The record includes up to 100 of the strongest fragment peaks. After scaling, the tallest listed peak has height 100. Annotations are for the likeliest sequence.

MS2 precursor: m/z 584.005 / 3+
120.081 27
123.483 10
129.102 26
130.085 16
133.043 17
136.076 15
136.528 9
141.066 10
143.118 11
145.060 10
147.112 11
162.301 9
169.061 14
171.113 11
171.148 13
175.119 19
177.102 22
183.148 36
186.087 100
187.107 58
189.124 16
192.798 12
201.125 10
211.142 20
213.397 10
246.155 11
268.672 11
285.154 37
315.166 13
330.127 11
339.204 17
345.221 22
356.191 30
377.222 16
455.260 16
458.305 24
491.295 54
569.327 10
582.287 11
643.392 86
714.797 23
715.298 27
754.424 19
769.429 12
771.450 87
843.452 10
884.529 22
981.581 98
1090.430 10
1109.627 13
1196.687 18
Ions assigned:
175.119 → y1
246.155 → y2
345.221 → y3
458.305 → y4
643.392 → y6
771.450 → y7
884.529 → y8
981.581 → y9
491.295 → y9++
1109.627 → y11
1196.687 → y12
186.087 → b2
285.154 → b3
356.191 → b4
455.260 → b5
769.429 → b9
754.424 → y7-NH3
169.061 → b2-NH3
143.118 → internal VA-CO
145.060 → internal SG
171.113 → internal VA
183.148 → internal PL-CO
187.107 → internal VS
211.142 → internal PL
315.166 → internal VSGA
339.204 → internal PLQ
Peptide: ANVAVVSGAPLQGQLVAR (confident)
Formula: C76H132N24O23 | Calculated monoisotopic mass: 1748.9897 Da | Cleavages seen: 14 of 17 | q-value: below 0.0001 | From protein: Syntenin-1 (SDCBP, O00560) | Residues: 68-85 | Taxon: Homo sapiens | Order taken from the database: A1-N2, G8-A9, G13-Q14

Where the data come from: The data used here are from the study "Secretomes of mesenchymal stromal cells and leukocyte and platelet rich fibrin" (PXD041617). Species: Homo sapiens. Sample conditions: material: L-PRF conditioned medium; extract: conditioned medium, 3 kDa ultrafiltration. Protease: trypsin. The fragmentation method was HCD, and the measurements were made on LTQ Orbitrap Elite.